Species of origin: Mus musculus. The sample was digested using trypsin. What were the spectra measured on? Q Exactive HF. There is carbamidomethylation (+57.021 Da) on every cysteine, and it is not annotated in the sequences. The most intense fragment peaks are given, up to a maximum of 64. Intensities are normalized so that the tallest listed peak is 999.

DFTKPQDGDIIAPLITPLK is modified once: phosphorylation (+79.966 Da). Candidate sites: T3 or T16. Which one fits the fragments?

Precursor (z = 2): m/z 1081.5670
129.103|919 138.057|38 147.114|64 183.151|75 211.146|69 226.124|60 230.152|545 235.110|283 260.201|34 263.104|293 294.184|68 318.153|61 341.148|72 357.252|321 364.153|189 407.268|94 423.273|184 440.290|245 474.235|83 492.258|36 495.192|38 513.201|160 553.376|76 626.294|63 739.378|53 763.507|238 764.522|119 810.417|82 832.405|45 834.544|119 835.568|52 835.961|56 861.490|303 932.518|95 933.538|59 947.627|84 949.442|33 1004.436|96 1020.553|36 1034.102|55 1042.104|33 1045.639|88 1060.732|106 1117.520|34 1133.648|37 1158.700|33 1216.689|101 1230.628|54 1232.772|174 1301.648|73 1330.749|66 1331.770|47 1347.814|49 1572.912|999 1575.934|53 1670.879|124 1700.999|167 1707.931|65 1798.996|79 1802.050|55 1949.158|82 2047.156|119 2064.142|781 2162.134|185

The modification is located at T16, i.e. DFTKPQDGDIIAPLIT[+79.9663]PLK. A fit to b3 at 364.153, y7 at 861.490 and y15 at 1670.879 is obtained with T16 and not with T3.

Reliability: confident
Fragment ions:
147.114 y1
260.201 y2
357.252 y3
861.490 y7
932.518 y8
1158.700 y10
1330.749 y12
1670.879 y15
1798.996 y16
263.104 b2
364.153 b3
1004.436 b9
1117.520 b10
1301.648 b12
129.103 y1-H2O
440.290 y4-H3PO4
553.376 y5-H3PO4
763.507 y7-H3PO4
834.544 y8-H3PO4
947.627 y9-H3PO4
1060.732 y10-H3PO4
1232.772 y12-H3PO4
1347.814 y13-H3PO4
1572.912 y15-H3PO4
1700.999 y16-H3PO4
1802.050 y17-H3PO4
474.235 b4-H2O
1707.931 b16-H3PO4
235.110 a2
2162.134 precursor
183.151 internal PL-CO
211.146 internal PL
230.152 internal TK
341.148 internal PQD
513.201 internal PQDGD